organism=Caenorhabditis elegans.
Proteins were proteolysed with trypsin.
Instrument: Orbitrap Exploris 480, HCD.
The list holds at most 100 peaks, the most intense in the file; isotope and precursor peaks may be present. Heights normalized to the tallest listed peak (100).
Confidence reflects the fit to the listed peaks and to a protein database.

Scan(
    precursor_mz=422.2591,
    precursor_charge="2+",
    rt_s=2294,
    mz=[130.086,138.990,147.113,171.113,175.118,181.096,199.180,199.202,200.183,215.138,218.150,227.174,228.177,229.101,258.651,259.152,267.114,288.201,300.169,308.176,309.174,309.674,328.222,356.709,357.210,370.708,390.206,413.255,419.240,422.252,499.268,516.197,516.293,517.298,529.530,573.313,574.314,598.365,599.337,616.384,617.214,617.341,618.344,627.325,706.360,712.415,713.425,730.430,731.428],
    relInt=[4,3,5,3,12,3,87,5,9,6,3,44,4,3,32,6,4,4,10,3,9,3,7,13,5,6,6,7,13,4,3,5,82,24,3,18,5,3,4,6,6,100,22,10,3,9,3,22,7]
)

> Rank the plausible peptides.
  LLTPMIR - high, 99%

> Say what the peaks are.
175.118 → y1 +R
288.201 → y2 +I
419.240 → y3 +M
516.293 → y4 +P
258.651 → y4^2
617.341 → y5 +T
309.174 → y5^2
730.430 → y6 +L
227.174 → b2 +LL
328.222 → b3 +T
499.268 → y4-NH3
300.169 → y5-H2O^2
712.415 → y6-H2O
356.709 → y6-H2O^2
199.180 → a2
413.255 → precursor-H2O^2
215.138 → int(LT)
229.101 → int(PM)
200.183 → a2 iso1
228.177 → b2 iso1
259.152 → y4^2 iso1
309.674 → y5^2 iso1
357.210 → y6-H2O^2 iso1
517.298 → y4 iso1
618.344 → y5 iso1
731.428 → y6 iso1

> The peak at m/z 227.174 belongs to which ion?
m/z 227.174 = b2; the first 2 residues (LL), charge 1+.